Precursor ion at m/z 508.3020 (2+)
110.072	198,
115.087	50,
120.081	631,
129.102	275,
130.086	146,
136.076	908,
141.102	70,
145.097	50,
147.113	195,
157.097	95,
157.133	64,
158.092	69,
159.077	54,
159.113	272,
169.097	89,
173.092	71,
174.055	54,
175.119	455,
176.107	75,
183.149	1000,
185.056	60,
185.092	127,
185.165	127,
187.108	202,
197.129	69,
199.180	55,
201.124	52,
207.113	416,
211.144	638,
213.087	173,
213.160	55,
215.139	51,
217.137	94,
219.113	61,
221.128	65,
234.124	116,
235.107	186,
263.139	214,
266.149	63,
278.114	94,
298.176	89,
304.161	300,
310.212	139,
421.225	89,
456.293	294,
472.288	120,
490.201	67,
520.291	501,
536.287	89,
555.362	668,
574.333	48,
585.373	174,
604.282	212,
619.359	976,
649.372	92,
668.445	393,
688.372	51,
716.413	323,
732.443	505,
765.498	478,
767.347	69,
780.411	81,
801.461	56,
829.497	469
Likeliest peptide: VSPLVVM[Oxidation]VR
Conf.: very strong
Not ruled out: none
Modified residues: oxidation on M7 | Formula: C45H82N12O12S | Calculated monoisotopic mass: 1014.5896 Da | Precursor error: -0.1 ppm | Bonds covered: 6 of 8 | Residues whose order the peaks leave open: V1-S2, M7-V8
Ion assignments:
158.09	y1-NH3
159.11	a2
169.10	b2-H2O
175.12	y1
187.11	b2
266.15	b3-H2O
298.18	int(SPL)
310.21	int(PLV)
421.23	y3
456.29	y4-CH4SO
520.29	y4
555.36	y5-CH4SO
619.36	y5
668.45	y6-CH4SO
732.44	y6
765.50	y7-CH4SO
829.50	y7

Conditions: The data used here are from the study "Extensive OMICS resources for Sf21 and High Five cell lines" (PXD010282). The study's record names Spodoptera frugiperda and Trichoplusia ni. enzyme=trypsin. Charge deconvolution was applied to those fragments whose charge was readable.